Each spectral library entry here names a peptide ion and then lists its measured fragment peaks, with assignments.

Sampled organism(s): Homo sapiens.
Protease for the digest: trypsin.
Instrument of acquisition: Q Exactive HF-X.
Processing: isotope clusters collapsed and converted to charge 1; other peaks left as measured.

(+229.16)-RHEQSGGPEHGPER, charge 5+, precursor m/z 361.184
110.0712 / 999 H immonium
111.0552 / 68
136.0757 / 193
158.0924 / 70 y1-NH3+
175.1190 / 382 y1+
214.3105 / 60
223.8046 / 84
230.1702 / 424 tag ion
248.1652 / 72
248.1806 / 602
249.1553 / 327
273.2122 / 56
274.8188 / 51
301.2072 / 144
305.1870 / 163
330.2701 / 52
335.2031 / 53
365.7421 / 86
376.2756 / 170
376.7213 / 62
387.2544 / 73
388.2392 / 387
390.2091 / 77
390.7193 / 64 b4++
401.2144 / 94 y3+
405.2091 / 58
458.2357 / 226 y4+
458.7971 / 91
497.3027 / 70
523.3309 / 91 b2+
595.2946 / 240 y5+
624.3773 / 56 a3+
652.3718 / 104 b3+
670.3518 / 261
716.4698 / 67
820.4725 / 183
888.5903 / 63
917.5246 / 531
918.6124 / 78
1441.8484 / 122
Assignment confidence: almost certain, 99%

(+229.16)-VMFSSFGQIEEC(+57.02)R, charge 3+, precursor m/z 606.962
101.0709 / 60 Q immonium
102.0549 / 86 E immonium
110.0712 / 121
120.0807 / 999 F immonium
136.0757 / 142
175.1190 / 91 y1+
186.0872 / 63 int(GQ)
197.1284 / 58
215.1390 / 117
230.1701 / 370 tag ion
247.1965 / 349
273.2121 / 70
329.2383 / 111 b1+
335.1496 / 132 y2+
376.2755 / 187
430.2499 / 51
460.2792 / 200 b2+
464.1921 / 79 y3+
473.3289 / 78
477.3236 / 92
536.3079 / 61
559.2928 / 202
593.2345 / 182 y4+
624.3919 / 63
650.3912 / 97
676.3691 / 67 b4-H2O+
694.3821 / 111 b4+
706.3188 / 143 y5+
722.3569 / 167
761.4588 / 66
763.4011 / 136 b5-H2O+
781.4130 / 146 b5+
787.4745 / 108
813.4910 / 53
823.4039 / 110
851.3991 / 458
891.3990 / 101 y7+
970.4716 / 58
998.4671 / 101
1818.1302 / 80
Assignment confidence: almost certain, 99%